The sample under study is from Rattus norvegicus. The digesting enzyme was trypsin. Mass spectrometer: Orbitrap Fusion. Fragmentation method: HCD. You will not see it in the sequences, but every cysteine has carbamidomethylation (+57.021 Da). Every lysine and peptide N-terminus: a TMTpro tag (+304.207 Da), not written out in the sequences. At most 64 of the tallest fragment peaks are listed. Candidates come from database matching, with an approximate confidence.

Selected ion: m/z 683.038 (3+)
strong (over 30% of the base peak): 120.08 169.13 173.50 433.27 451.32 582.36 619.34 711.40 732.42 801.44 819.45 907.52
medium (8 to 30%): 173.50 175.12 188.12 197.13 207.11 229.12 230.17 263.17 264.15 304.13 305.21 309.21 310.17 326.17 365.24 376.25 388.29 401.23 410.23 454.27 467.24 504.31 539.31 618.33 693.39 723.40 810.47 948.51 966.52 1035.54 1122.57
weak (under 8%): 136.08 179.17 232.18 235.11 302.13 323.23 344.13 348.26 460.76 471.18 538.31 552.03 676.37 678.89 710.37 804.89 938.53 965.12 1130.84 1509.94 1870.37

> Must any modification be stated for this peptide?
Nope.

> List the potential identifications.
1) QADLSFSSPVEMK (prob. 99%)

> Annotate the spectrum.
120.08 -> imm(F); 169.13 -> internal PV-CO; 197.13 -> internal PV; 207.11 -> internal SF-CO; 229.12 -> internal DL; 235.11 -> internal SF; 305.21 -> whole tag; 326.17 -> internal PVE; 433.27 -> b1; 451.32 -> y1; 454.27 -> y5(2+); 504.31 -> b2; 582.36 -> y2; 619.34 -> b3; 693.39 -> y3-H2O; 711.40 -> y3; 732.42 -> b4; 801.44 -> b5-H2O; 810.47 -> y4; 819.45 -> b5; 907.52 -> y5; 938.53 -> a6; 948.51 -> b6-H2O; 966.52 -> b6; 1035.54 -> b7-H2O; 1122.57 -> b8-H2O

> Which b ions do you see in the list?
b1, b2, b3, b4, b5 and b6.